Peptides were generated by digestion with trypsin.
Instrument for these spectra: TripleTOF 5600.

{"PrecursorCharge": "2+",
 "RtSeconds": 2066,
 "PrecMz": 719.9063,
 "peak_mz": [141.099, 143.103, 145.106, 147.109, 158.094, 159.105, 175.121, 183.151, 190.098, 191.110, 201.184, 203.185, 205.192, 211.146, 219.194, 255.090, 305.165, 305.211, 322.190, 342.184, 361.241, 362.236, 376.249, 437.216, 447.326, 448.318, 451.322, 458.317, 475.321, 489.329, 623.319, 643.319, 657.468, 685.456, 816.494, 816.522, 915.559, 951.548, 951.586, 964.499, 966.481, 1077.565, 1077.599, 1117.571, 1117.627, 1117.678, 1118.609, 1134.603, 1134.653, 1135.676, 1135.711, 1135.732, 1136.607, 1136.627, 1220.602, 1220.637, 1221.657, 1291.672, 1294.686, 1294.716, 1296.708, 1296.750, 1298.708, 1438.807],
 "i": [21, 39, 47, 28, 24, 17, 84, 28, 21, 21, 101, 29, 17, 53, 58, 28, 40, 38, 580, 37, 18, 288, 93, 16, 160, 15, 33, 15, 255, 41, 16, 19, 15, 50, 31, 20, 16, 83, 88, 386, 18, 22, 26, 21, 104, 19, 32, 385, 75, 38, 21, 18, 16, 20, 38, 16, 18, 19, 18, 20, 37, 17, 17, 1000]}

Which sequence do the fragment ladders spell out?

The precursor at m/z 719.9063, charge 2+, has a neutral mass of 1437.798 Da.

y-ion series, C-terminus onward, starting at 19.018 (water plus a proton):
y1 175.121: +156.103 = R
y2 322.190: +147.069 = F
y3 437.216: +115.026 = D
y5 623.319: +186.103 = a gap, perhaps S + V
y ion 964.499: +341.180 = an unresolved gap
y ion 1077.565: +113.066 = L/I
MH+ exceeds the last y ion by 361.24, corresponding to G with the terminal +304.21

The b ladder begins at 1.007 (a proton) and is read from the N-terminus:
b1 362.236: +361.229 = G with the terminal +304.21
b2 475.321: +113.085 = L/I
b4 685.456: +210.135 = a gap, perhaps L/I + P
b5 816.494: +131.038 = M
b6 915.559: +99.065 = V
b8 1117.627: +202.068 = a gap, perhaps A + M, or D + S
Gap between the last b ion and the whole peptide (MH+, less water): 303.17 = a gap, perhaps F + R

From b 915.559, y 437.216 and the neutral mass: 87.04 = S

The steps fix [+304.2054]-GL{210.135}MVSDFR, where a mass stands for residues that they leave open. Leu and Ile weigh the same, so both are written L.

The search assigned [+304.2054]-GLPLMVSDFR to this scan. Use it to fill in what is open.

The gap of 210.135 is PL, calculated 210.137.
The peptide's calculated mass is 1437.796 Da.

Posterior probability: 0.99
Matched peaks: 1438.81 is precursor, 322.19 is y2, 964.50 is y8, 362.24 is b1, 475.32 is b2, 447.33 is a2, 1117.63 is b8, 175.12 is y1, 211.15 is LP internal, 685.46 is b4, 305.17 is y2-17, 342.18 is PLM internal, 816.49 is b5, 183.15 is LP-28 internal, 158.09 is y1-17, 1077.57 is y9, 643.32 is PLMVSD internal, 437.22 is y3, 915.56 is b6, 623.32 is y5